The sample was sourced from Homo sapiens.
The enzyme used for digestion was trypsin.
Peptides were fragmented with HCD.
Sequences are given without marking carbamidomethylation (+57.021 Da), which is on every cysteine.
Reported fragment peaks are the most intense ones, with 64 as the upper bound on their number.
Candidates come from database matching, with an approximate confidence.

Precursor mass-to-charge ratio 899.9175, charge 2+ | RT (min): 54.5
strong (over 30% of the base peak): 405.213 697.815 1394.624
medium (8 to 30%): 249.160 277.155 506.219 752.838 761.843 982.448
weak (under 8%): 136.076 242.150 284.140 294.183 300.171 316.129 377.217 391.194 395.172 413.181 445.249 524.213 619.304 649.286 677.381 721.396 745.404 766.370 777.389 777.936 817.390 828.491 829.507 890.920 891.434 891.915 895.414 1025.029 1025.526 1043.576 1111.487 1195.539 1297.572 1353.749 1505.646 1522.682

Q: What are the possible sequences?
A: YIQPWESEFIDSQ[+0.9840]R
Confidence: 99%

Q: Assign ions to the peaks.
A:
  391.194 y3+
  506.219 y4+
  619.304 y5+
  766.370 y6+
  895.414 y7+
  982.448 y8+
  1111.487 y9+
  1297.572 y10+
  649.286 y10++
  1394.624 y11+
  697.815 y11++
  1522.682 y12+
  761.843 y12++
  277.155 b2+
  405.213 b3+
  817.390 b6+
  1505.646 y12-NH3+
  752.838 y12-H2O++
  249.160 a2+
  377.217 a3+
  890.920 precursor-H2O++
  242.150 int. IQ
  284.140 int. PW
  316.129 int. WE
  395.172 int. PWE-H2O
  413.181 int. PWE
  136.076 immonium Y

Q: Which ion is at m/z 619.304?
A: m/z 619.304, ion y5+, the last 5 residues (IDSQR), charge 1+.

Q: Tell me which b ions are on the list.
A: b2, b3 and b6.